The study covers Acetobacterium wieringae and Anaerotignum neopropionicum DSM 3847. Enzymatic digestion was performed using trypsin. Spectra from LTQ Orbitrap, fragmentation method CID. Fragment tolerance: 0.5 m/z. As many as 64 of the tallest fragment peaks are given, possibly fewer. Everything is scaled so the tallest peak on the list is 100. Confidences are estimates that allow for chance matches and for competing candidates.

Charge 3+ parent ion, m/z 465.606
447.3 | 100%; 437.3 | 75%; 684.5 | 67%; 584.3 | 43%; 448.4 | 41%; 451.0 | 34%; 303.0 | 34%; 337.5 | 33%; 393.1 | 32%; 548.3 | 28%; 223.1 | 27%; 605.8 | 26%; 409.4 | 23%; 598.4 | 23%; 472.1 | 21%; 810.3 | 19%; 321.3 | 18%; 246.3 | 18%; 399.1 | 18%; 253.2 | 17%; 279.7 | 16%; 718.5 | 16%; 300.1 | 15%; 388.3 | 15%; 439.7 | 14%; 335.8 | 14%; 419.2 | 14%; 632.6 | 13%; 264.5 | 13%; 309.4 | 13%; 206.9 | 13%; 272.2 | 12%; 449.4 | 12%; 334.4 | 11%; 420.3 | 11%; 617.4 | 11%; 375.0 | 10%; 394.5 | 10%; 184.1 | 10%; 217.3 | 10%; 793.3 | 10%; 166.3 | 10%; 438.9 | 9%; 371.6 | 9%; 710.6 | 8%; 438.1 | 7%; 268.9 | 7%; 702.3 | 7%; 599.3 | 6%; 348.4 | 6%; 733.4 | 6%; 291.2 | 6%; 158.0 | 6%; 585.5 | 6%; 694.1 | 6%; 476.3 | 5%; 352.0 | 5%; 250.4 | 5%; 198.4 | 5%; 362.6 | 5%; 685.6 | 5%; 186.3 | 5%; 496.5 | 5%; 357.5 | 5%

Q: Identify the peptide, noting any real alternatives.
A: ALDANIIVIPEAR [secure]

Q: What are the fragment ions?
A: y2 = 246.3, a3 = 272.2, b3 = 300.1, y3 = 375.0, y4 = 472.1, y10 2+ = 548.3, y5 = 585.5, b6 = 598.4, b6 M+1 = 599.3, y11 2+ = 605.8, y6 = 684.5, y6 M+1 = 685.6, b8 = 810.3